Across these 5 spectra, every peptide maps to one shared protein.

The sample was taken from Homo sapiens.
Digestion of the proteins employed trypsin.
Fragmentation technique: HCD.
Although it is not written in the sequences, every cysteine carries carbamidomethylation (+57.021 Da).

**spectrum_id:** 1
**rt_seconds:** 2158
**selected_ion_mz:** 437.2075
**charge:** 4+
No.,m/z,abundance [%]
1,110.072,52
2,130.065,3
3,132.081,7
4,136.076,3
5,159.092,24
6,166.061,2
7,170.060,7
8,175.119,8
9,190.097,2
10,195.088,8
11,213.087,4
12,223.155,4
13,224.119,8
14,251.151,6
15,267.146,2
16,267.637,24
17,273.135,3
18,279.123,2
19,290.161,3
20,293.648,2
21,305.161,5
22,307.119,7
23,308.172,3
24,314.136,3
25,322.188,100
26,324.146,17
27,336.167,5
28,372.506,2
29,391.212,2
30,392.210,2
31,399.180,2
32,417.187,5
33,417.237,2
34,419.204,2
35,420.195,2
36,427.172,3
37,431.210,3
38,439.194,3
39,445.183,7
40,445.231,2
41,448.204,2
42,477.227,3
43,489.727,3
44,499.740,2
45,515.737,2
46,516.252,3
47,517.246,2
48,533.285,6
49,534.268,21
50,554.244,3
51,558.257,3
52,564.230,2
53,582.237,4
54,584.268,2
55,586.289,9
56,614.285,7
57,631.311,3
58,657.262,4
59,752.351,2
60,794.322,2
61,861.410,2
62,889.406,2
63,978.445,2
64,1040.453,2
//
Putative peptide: WHLGHHGSYHPN[Deamidated]FR - 0.99
Fragment annotation:
| m/z | ion |
|---|---|
| 110.072 | H immonium |
| 136.076 | Y immonium |
| 159.092 | W immonium |
| 175.119 | y1 |
| 195.088 | int(GH) |
| 213.087 | int(PN[Deamidated]) |
| 223.155 | int(HL-CO) |
| 251.151 | int(HL) |
| 267.637 | y4++ |
| 305.161 | y2-NH3 |
| 308.172 | int(HLG) |
| 322.188 | y2 |
| 324.146 | b2 |
| 336.167 | y5++ |
| 372.506 | y9+++ |
| 419.204 | y3-H2O |
| 445.183 | int(HGSY) |
| 445.231 | int(HLGH) |
| 489.727 | y8++ |
| 517.246 | y4-NH3 |
| 534.268 | y4 |
| 558.257 | y9++ |
| 631.311 | b5 |
| 978.445 | y8 |

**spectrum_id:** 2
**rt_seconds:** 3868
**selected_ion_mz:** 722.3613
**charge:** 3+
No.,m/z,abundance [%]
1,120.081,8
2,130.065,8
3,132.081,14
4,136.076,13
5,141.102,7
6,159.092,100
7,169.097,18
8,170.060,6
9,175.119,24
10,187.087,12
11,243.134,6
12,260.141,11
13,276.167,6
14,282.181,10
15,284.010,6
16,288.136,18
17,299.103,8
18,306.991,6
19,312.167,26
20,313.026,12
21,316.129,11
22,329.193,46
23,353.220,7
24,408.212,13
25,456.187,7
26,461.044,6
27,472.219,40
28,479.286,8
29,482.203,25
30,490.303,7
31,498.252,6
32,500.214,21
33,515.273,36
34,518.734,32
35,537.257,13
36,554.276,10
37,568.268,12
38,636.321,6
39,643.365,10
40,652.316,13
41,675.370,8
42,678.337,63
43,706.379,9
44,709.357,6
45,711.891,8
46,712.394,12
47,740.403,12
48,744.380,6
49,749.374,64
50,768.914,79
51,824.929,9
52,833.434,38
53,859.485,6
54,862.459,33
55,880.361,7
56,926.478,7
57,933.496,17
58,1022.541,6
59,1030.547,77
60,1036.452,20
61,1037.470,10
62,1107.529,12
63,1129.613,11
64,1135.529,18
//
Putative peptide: [Gln->pyro-Glu]-QTTWEGGHRVPALAYWPGR - 0.99
Fragment annotation:
| m/z | ion |
|---|---|
| 136.076 | Y immonium |
| 141.102 | int(PA-CO) |
| 159.092 | W immonium |
| 169.097 | int(PA) |
| 175.119 | y1 |
| 260.141 | int(TW-CO) |
| 282.181 | int(PAL) |
| 288.136 | int(TW) |
| 312.167 | y3-NH3 |
| 316.129 | int(WE) |
| 329.193 | y3 |
| 353.220 | int(PALA) |
| 408.212 | int(GGHR) |
| 472.219 | a4 |
| 482.203 | b4-H2O |
| 500.214 | b4 |
| 515.273 | y4 |
| 518.734 | b9++ |
| 568.268 | b10++ |
| 643.365 | y11++ |
| 652.316 | b12++ |
| 678.337 | y5 |
| 711.891 | y12++ |
| 712.394 | y12++ isotope |
| 740.403 | y13++ |
| 744.380 | b14++ |
| 749.374 | y6 |
| 768.914 | y14++ |
| 824.929 | y15-NH3++ |
| 833.434 | y15++ |
| 862.459 | y7 |
| 880.361 | b8 |
| 926.478 | y16++ |
| 933.496 | y8 |
| 1030.547 | y9 |
| 1036.452 | b9 |
| 1107.529 | a10 |
| 1129.613 | y10 |
| 1135.529 | b10 |

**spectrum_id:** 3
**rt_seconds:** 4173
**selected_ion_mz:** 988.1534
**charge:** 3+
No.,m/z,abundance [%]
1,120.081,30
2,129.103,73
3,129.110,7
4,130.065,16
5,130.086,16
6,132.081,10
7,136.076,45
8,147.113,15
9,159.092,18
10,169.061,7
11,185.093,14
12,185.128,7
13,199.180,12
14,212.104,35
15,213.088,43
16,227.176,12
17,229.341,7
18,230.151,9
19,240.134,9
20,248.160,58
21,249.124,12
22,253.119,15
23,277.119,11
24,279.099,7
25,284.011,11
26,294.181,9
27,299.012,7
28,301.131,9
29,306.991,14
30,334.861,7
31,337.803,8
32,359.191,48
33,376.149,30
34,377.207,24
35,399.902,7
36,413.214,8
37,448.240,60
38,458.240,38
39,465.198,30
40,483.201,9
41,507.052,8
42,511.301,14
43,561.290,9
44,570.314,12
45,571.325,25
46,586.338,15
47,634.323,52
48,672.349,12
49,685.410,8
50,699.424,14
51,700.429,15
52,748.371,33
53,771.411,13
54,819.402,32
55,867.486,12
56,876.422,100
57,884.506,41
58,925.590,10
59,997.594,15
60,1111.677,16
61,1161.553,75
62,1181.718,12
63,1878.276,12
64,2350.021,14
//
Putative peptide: GQKPNFVIILADDM[Oxidation]GWGDLGANWAETK - 0.99
Fragment annotation:
| m/z | ion |
|---|---|
| 120.081 | F immonium |
| 129.103 | y1-H2O |
| 130.086 | y1-NH3 |
| 147.113 | y1 |
| 159.092 | W immonium |
| 169.061 | b2-NH3 |
| 185.128 | int(LA) |
| 199.180 | int(II-CO) |
| 212.104 | int(PN) |
| 227.176 | int(II) |
| 230.151 | y2-H2O |
| 248.160 | y2 |
| 301.131 | int(NW) |
| 359.191 | y3-H2O |
| 377.207 | y3 |
| 448.240 | y4 |
| 458.240 | int(PNFV) |
| 571.325 | int(PNFVI) |
| 634.323 | y5 |
| 672.349 | b6 |
| 748.371 | y6 |
| 771.411 | b7 |
| 819.402 | y7 |
| 867.486 | b8-NH3 |
| 876.422 | y8 |
| 884.506 | b8 |
| 997.594 | b9 |
| 1161.553 | y11 |
| 1181.718 | b11 |

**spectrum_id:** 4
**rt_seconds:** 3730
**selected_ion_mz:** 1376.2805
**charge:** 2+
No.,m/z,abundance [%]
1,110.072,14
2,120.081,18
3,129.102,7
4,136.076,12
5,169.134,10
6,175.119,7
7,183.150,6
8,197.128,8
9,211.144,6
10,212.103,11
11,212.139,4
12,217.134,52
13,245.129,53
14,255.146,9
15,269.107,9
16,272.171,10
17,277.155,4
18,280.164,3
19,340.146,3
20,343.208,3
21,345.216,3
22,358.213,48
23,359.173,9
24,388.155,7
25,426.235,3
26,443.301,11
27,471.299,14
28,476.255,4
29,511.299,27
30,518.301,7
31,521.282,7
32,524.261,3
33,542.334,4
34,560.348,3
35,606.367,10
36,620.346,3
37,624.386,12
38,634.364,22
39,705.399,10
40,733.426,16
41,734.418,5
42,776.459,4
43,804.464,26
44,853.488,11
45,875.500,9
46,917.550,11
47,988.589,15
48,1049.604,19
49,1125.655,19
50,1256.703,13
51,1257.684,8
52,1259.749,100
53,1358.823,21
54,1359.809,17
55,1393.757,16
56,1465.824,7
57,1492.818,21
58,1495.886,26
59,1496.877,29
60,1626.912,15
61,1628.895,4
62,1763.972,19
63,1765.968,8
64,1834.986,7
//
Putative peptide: PFLLYVALAHMHVPLPVTQLPAAPR - 0.99
Fragment annotation:
| m/z | ion |
|---|---|
| 110.072 | H immonium |
| 120.081 | F immonium |
| 136.076 | Y immonium |
| 169.134 | int(VP-CO) |
| 175.119 | y1 |
| 183.150 | int(PL-CO) |
| 197.128 | int(VP) |
| 211.144 | int(PL) |
| 217.134 | a2 |
| 245.129 | b2 |
| 255.146 | y2-NH3 |
| 269.107 | int(HM) |
| 272.171 | y2 |
| 277.155 | int(LY) |
| 340.146 | int(AHM) |
| 343.208 | y3 |
| 358.213 | b3 |
| 426.235 | int(PVTQ) |
| 443.301 | a4 |
| 471.299 | b4 |
| 511.299 | y5 |
| 606.367 | a5 |
| 624.386 | y6 |
| 634.364 | b5 |
| 733.426 | b6 |
| 804.464 | b7 |
| 853.488 | y8 |
| 917.550 | b8 |
| 988.589 | b9 |
| 1049.604 | y10 |
| 1125.655 | b10 |
| 1256.703 | b11 |
| 1259.749 | y12 |
| 1358.823 | y13 |
| 1393.757 | b12 |
| 1492.818 | b13 |
| 1495.886 | y14 |
| 1496.877 | y14 isotope |
| 1626.912 | y15 |
| 1763.972 | y16 |
| 1834.986 | y17 |

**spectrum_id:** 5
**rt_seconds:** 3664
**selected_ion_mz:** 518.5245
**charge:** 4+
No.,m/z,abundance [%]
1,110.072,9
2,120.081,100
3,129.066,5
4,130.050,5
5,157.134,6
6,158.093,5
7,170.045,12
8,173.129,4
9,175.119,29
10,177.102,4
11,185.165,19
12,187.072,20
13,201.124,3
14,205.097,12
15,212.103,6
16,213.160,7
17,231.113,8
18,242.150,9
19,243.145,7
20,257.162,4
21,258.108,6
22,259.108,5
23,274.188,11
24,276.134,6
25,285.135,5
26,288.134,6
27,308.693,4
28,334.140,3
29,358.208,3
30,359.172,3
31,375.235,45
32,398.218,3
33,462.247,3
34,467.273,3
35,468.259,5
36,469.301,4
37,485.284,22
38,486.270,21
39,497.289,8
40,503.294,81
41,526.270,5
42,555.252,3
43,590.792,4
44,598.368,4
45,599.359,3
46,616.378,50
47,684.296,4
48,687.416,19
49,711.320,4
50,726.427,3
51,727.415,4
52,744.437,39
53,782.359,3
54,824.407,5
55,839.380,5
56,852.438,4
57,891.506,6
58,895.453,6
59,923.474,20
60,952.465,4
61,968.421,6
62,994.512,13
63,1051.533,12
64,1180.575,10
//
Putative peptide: VLFHPNSGAAGEFGALQTVR - 0.99
Fragment annotation:
| m/z | ion |
|---|---|
| 110.072 | H immonium |
| 120.081 | F immonium |
| 129.066 | int(GA) |
| 158.093 | y1-NH3 |
| 173.129 | int(TV-CO) |
| 175.119 | y1 |
| 177.102 | int(FG-CO) |
| 185.165 | a2 |
| 187.072 | int(GE) |
| 201.124 | int(TV) |
| 205.097 | int(FG) |
| 212.103 | int(PN) |
| 213.160 | b2 |
| 242.150 | int(LQ) |
| 243.145 | y4-H2O++ |
| 257.162 | y2-NH3 |
| 258.108 | int(AGE) |
| 274.188 | y2 |
| 276.134 | int(FGA) |
| 285.135 | int(FH) |
| 308.693 | y5++ |
| 334.140 | int(GEF) |
| 358.208 | y3-NH3 |
| 375.235 | y3 |
| 398.218 | int(LFH) |
| 485.284 | y4-H2O |
| 486.270 | y4-NH3 |
| 497.289 | b4 |
| 503.294 | y4 |
| 526.270 | b11++ |
| 590.792 | b12++ |
| 598.368 | y5-H2O |
| 616.378 | y5 |
| 687.416 | y6 |
| 726.427 | y7-H2O |
| 727.415 | y7-NH3 |
| 744.437 | y7 |
| 852.438 | b8 |
| 891.506 | y8 |
| 923.474 | b9 |
| 994.512 | b10 |
| 1051.533 | b11 |
| 1180.575 | b12 |

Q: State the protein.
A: Arylsulfatase G (ARSG, Q96EG1).

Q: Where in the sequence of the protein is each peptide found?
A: GQKPNFVIILADDMGWGDLGANWAETK (33-59), WHLGHHGSYHPNFR (138-151), PFLLYVALAHMHVPLPVTQLPAAPR (240-264), QTTWEGGHRVPALAYWPGR (334-352), VLFHPNSGAAGEFGALQTVR (405-424).

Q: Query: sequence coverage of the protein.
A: Sequence coverage is 20% (105 of 525 residues).